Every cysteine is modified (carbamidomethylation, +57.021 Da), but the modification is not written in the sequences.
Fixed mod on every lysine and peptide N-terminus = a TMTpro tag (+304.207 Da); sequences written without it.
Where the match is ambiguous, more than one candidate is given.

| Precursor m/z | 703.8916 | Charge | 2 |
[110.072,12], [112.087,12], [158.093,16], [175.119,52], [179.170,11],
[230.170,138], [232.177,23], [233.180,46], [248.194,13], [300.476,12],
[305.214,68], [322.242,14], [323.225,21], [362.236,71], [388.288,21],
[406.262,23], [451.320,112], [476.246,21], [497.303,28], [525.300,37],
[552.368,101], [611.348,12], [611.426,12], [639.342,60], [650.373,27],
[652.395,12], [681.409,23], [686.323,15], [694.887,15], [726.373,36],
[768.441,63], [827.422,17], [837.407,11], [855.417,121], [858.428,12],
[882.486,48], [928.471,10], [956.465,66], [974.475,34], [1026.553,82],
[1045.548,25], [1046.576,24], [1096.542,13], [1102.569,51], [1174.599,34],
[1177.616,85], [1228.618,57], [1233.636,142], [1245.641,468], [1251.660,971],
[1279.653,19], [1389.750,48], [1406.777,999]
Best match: GYNSETK - firm, 99%
Modified residues: only the fixed ones
Molecular formula: C49[13C]14H101N11[15N]4O20
Theoretical neutral mass: 1405.7698 Da
Error: -0.8 ppm
Share of listed intensity explained: 43%
Protein's organism: Python bivittatus
Stretches of unproven order: none
Fragment ions: 305.214 is cleaved tag; 362.236 is b1; 451.320 is y1; 497.303 is a2; 525.300 is b2; 552.368 is y2; 611.348 is a3; 639.342 is b3; 681.409 is y3; 694.887 is parent-H2O^2; 726.373 is b4; 768.441 is y4; 827.422 is a5; 837.407 is b5-H2O; 855.417 is b5; 882.486 is y5; 928.471 is a6; 956.465 is b6; 1045.548 is y6; 1406.777 is parent

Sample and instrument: The sample comes from Python bivittatus. Recorded for this sample: material: heart ventricle tissue; mixed: pooled feeding timepoints (TMT multiplex). Protease: trypsin. Mass spectrometer: Q Exactive HF-X. The peak lists were processed by MaxQuant, which moves fragments of known charge to their 1+ m/z.